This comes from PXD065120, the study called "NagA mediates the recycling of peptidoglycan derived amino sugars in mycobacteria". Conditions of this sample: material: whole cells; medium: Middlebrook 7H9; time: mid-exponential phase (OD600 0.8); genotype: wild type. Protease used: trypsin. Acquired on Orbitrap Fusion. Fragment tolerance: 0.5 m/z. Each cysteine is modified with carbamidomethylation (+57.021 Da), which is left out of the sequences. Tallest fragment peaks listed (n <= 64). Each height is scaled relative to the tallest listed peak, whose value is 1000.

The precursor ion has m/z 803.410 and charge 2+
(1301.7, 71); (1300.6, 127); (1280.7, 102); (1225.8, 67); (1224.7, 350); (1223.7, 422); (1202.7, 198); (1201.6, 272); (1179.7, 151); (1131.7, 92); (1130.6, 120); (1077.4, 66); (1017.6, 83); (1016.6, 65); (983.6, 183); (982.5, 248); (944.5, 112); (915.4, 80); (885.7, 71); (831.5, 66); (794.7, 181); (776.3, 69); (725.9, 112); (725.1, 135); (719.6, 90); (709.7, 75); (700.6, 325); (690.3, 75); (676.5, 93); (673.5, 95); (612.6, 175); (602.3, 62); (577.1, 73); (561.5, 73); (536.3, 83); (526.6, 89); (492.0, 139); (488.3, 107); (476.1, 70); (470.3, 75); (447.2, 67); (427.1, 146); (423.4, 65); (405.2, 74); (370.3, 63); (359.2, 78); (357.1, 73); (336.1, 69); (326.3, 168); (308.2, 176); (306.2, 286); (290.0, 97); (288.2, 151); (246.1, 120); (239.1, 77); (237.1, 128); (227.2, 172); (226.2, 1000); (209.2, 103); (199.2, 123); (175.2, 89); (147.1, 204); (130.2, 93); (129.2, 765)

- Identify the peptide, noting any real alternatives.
  STHTYTAQIDELVK [99%]

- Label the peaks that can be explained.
  129.2 is y1-H2O, 700.6 is y12-H2O++, 147.1 is y1, 794.7 is precursor-H2O++, 308.2 is b3-H2O, 326.3 is b3, 1179.7 is y10, 427.1 is b4, 246.1 is y2, 488.3 is y4, 1280.7 is y11, 673.5 is b6-H2O, 915.4 is y8, 359.2 is y3, 470.3 is y4-H2O, 709.7 is y12++, 1016.6 is y9

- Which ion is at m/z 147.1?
  m/z 147.1: y1, the last residue (K), charge 1+.

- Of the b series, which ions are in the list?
  b3 and b4.